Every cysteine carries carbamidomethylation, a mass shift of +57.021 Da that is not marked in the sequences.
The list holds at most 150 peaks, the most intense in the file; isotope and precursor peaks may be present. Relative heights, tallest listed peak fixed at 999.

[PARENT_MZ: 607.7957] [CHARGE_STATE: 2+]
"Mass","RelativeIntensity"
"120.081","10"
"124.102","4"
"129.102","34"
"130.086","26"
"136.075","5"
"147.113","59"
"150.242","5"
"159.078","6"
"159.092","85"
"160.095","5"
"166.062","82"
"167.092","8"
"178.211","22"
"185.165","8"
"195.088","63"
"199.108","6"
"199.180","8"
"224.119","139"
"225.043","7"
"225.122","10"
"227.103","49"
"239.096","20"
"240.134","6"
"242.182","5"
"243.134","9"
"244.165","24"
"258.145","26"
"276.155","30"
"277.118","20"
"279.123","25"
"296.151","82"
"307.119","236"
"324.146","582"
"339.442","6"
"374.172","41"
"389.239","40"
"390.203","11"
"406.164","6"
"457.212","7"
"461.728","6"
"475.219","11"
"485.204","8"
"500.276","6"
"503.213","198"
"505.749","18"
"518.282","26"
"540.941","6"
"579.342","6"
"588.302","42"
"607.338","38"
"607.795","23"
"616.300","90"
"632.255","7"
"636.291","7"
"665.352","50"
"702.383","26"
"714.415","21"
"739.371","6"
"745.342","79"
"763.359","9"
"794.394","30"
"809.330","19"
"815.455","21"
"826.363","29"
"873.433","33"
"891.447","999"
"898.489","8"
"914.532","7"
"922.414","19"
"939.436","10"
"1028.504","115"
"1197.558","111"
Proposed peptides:
  WHPEFEIEK: high
PTMs: none | Theoretical neutral mass: 1213.5768 Da | Error: +0.1 ppm | Share of listed intensity explained: 72% | Bond coverage: 8 of 8 | Protein match: DNA replication factor Cdt1 (LOC113501262, A0A7E5WBR5) | Protein positions: 381-389 | Species: Trichoplusia ni | Neutral mass: 1213.577 Da
Assignments:
* 147.113 = y1 +K
* 276.155 = y2 +E
* 389.239 = y3 +I
* 518.282 = y4 +E
* 665.352 = y5 +F
* 794.394 = y6 +E
* 891.447 = y7 +P
* 1028.504 = y8 +H
* 324.146 = b2 +WH
* 939.436 = b7
* 129.102 = y1-H2O
* 130.086 = y1-NH3
* 258.145 = y2-H2O
* 500.276 = y4-H2O
* 873.433 = y7-H2O
* 505.749 = y8-H2O 2+
* 296.151 = a2
* 607.795 = p 2+
* 199.108 = PE-CO internal
* 225.122 = EI-H2O internal
* 227.103 = PE internal
* 243.134 = EI internal
* 277.118 = EF internal
* 374.172 = PEF internal
* 390.203 = FEI internal
* 406.164 = EFE internal
* 503.213 = PEFE internal
* 616.300 = PEFEI internal
* 745.342 = PEFEIE internal
* 120.081 = imm. F
* 159.092 = imm. W
* 160.095 = imm. W iso1

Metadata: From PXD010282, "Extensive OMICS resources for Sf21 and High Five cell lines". Organisms in this study: Spodoptera frugiperda and Trichoplusia ni. Experimental condition: strain: High Five; material: cells; extract: tryptic peptides, high pH reversed-phase prefractionated; method: MaxQuant Andromeda peak list, HCD FTMS. Proteins were subjected to digestion with trypsin. Note that fragments of known charge are reported as if singly charged.